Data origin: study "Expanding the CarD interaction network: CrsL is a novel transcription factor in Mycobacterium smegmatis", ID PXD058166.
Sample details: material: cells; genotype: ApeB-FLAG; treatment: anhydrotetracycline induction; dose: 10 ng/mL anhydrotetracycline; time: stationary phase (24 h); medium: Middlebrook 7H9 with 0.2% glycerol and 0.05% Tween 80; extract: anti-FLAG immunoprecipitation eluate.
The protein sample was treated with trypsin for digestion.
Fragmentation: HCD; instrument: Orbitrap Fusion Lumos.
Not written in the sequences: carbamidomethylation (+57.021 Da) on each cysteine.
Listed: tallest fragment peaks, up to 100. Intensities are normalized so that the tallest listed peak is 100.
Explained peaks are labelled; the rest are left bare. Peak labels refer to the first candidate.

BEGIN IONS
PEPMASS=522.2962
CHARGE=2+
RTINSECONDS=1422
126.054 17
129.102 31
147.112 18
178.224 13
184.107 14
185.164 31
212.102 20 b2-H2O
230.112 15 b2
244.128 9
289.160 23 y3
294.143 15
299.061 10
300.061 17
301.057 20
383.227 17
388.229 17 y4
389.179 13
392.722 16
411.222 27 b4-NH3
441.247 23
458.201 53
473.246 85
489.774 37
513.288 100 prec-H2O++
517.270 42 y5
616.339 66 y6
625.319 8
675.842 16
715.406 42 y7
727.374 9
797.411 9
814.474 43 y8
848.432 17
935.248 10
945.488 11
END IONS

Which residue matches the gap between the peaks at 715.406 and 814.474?
The match is valine (V): gap 99.068, residue mass 99.068.

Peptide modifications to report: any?
Negative.

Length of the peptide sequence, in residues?
Number of residues: 10.

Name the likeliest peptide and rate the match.
- QTVVVEVGGR, 99%

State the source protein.
Biotin-dependent acyl-coenzyme A carboxylase alpha3 subunit (accA3, I7G6G9), residues 477 to 486.